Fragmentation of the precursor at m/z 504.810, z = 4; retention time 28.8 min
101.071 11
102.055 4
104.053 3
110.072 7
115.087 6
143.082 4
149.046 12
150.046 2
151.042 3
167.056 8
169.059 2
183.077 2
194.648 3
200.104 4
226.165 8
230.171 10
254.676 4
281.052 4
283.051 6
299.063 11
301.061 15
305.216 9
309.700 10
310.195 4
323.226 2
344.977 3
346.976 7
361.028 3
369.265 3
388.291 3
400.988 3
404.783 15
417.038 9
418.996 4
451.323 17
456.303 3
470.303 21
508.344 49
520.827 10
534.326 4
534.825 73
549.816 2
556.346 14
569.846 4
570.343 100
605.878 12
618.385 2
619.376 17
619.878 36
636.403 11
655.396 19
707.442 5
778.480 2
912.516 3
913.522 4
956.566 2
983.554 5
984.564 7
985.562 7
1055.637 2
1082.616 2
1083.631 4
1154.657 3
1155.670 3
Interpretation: (+304.21)-K(+304.21)AMEAVAAQGK(+304.21)
P(correct): 99%
Alternatives: none close
Calculated mass: 2015.2019 Da | Intensity explained: 66% | Bonds covered: 10 of 10 | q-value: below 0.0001 | Observed mass: 2015.211 Da | Residues whose order the peaks leave open: none
Matched peaks: imm Q (101.071); imm E (102.055); imm M (104.053); internal AA-CO (115.087); internal AA (143.082); internal AQ (200.104); y1++ (226.165); y2++ (254.676); cleaved tag (305.216); y3-NH3++ (310.195); b1++ (369.265); b2++ (404.783); y1 (451.323); b3++ (470.303); y2 (508.344); b4++ (534.825); b5++ (570.343); y3-NH3 (619.376); b6++ (619.878); y3 (636.403); b7++ (655.396); y4 (707.442); y5 (778.480)

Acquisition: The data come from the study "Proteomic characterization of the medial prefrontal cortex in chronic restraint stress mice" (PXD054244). The sample analysed here came from Mus musculus. Conditions of this sample: material: medial prefrontal cortex. The proteins underwent trypsin digestion. Acquisition instrument: Orbitrap Fusion Lumos.